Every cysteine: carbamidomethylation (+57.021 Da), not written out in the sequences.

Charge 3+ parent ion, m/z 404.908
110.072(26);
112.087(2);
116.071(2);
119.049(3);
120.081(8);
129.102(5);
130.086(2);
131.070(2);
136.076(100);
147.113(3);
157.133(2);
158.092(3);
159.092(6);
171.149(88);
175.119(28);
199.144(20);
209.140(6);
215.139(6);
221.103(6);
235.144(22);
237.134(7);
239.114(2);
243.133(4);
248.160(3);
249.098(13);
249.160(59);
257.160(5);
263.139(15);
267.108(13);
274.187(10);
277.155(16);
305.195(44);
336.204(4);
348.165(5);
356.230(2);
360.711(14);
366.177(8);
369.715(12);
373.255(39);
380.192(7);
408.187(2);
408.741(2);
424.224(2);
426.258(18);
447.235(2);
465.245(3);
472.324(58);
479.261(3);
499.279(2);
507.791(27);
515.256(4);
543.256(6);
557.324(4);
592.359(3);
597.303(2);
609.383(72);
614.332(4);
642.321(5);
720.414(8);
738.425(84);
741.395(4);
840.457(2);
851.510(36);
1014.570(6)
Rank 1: VVYLEHVVVR
P(correct): 0.99
Modified residues: none
Elemental formula: C57H93N15O14
Matched intensity: 93%
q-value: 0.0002
From protein: Proprotein convertase subtilisin/kexin type 6 (PCSK6, P29122)
Precursor neutral mass: 1211.702 Da
Residues whose order the peaks leave open: none
Peak labels: 110.072: imm(H); 112.087: imm(R-NH3); 136.076: imm(Y); 158.092: y1-NH3; 171.149: a2; 175.119: y1; 199.144: b2; 209.140: int(HV-CO); 215.139: int(LE-CO); 235.144: int(VY-CO); 237.134: int(HV); 239.114: int(EH-CO); 243.133: int(LE); 249.098: int(EH-H2O); 249.160: int(YL-CO); 257.160: y2-NH3; 263.139: int(VY); 267.108: int(EH); 274.187: y2; 277.155: int(YL); 305.195: y5++; 336.204: int(HVV); 348.165: int(EHV-H2O); 356.230: y3-NH3; 360.711: y6-H2O++; 366.177: int(EHV); 369.715: y6++; 373.255: y3; 380.192: int(LEH); 426.258: y7++; 465.245: int(EHVV); 472.324: y4; 479.261: int(LEHV); 499.279: y8-NH3++; 507.791: y8++; 543.256: int(YLEH); 557.324: y9++; 592.359: y5-NH3; 609.383: y5; 720.414: y6-H2O; 738.425: y6; 741.395: b6; 840.457: b7; 851.510: y7; 1014.570: y8

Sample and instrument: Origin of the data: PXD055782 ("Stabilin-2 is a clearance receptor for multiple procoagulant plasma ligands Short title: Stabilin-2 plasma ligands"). The sample material stems from Homo sapiens. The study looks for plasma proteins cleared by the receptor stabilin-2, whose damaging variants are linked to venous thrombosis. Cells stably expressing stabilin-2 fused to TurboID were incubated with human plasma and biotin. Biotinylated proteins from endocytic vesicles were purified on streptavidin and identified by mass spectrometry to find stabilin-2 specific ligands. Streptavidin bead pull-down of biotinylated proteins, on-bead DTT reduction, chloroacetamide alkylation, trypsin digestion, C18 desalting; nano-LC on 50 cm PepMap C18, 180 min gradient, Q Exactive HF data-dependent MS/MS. Conditions of this sample: material: cultured cells incubated with human plasma; treatment: human plasma and biotin (TurboID proximity labeling); extract: streptavidin pull-down of biotinylated proteins. Proteolytic enzyme: trypsin. Precursors were fragmented using HCD.